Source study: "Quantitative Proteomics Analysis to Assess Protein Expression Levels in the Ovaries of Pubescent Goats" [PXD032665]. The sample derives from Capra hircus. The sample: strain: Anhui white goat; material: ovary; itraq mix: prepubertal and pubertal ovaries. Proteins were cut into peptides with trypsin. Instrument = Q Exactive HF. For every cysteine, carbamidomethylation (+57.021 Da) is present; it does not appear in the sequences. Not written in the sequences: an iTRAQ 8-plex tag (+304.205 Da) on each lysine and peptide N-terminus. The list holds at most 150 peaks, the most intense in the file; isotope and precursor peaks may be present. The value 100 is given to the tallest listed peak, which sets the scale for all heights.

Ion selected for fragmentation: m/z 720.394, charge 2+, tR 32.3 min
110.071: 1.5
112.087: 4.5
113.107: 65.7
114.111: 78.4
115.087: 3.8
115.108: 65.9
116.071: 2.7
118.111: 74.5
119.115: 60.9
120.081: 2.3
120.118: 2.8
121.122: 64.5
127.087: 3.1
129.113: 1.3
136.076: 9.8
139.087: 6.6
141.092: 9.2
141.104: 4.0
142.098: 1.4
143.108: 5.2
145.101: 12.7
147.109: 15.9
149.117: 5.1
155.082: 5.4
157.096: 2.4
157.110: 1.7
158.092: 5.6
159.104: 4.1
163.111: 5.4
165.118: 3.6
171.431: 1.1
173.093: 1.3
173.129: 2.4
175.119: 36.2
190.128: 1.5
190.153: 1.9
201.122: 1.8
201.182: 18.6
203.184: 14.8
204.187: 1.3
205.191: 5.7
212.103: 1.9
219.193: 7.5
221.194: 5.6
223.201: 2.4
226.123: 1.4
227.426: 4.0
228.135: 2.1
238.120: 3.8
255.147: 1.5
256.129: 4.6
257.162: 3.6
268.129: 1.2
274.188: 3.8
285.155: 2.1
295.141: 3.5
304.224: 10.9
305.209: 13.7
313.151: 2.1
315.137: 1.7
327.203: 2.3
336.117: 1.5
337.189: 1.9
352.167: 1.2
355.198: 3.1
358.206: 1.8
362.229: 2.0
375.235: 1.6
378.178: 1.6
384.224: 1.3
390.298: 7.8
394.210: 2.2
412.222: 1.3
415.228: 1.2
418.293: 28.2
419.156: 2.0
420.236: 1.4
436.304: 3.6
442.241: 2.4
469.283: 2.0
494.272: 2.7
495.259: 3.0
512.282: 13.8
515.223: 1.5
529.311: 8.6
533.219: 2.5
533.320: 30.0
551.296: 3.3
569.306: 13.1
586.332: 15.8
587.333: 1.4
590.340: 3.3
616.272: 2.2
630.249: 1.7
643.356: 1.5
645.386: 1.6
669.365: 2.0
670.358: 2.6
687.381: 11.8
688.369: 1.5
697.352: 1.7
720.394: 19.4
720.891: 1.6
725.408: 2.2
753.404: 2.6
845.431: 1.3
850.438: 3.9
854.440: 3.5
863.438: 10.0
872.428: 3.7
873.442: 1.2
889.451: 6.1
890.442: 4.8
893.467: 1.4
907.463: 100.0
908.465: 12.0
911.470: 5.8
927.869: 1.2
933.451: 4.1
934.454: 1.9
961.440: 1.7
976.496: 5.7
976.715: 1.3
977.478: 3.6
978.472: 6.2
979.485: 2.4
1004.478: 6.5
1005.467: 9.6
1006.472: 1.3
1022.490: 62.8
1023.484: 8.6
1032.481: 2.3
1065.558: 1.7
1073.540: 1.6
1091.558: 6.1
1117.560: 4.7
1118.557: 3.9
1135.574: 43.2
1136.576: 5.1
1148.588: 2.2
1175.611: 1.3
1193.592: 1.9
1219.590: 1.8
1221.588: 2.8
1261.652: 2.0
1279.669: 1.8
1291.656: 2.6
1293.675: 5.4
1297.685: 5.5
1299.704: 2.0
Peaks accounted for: {"112.087": "imm. R-NH3", "113.107": "reporter ion", "114.111": "reporter ion", "115.108": "reporter ion", "118.111": "reporter ion", "119.115": "reporter ion", "120.118": "reporter ion", "121.122": "reporter ion", "127.087": "internal GP-CO", "129.113": "imm. R", "136.076": "imm. Y", "155.082": "internal GP", "158.092": "y(1)-NH3", "173.129": "internal TV-CO", "175.119": "y(1)", "201.122": "internal TV", "212.103": "internal GPG", "238.120": "internal TGP-H2O", "256.129": "internal TGP", "257.162": "y(2)-NH3", "274.188": "y(2)", "285.155": "y(6)-NH3^2", "313.151": "internal TGPG", "336.117": "internal N(+0.98)GY", "355.198": "internal PGTV", "358.206": "y(3)-NH3", "375.235": "y(3)", "390.298": "a(1)", "415.228": "y(4)-NH3", "418.293": "b(1)", "512.282": "y(5)-NH3", "529.311": "y(5)", "533.320": "b(2)", "569.306": "y(6)-NH3", "586.332": "y(6)", "587.333": "y(6) M+1", "590.340": "b(3)", "669.365": "y(7)-H2O", "670.358": "y(7)-NH3", "687.381": "y(7)", "720.394": "parent^2", "720.891": "parent^2 M+1", "725.408": "a(4)", "753.404": "b(4)", "850.438": "y(8)", "854.440": "b(5)", "889.451": "y(9)-H2O", "890.442": "y(9)-NH3", "893.467": "b(6)-H2O", "907.463": "y(9)", "908.465": "y(9) M+1", "911.470": "b(6)", "1004.478": "y(10)-H2O", "1005.467": "y(10)-NH3", "1006.472": "y(10)-NH3 M+1", "1022.490": "y(10)", "1065.558": "b(8)", "1148.588": "b(9)-H2O"}
Proposed sequence: IN(+0.98)GYTGPGTVR (99%)
Calculated monoisotopic mass: 1438.7723 Da
Share of listed intensity explained: 70%
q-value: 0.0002
Precursor neutral mass: 1438.773 Da
Residues the ladder does not order: P7-G8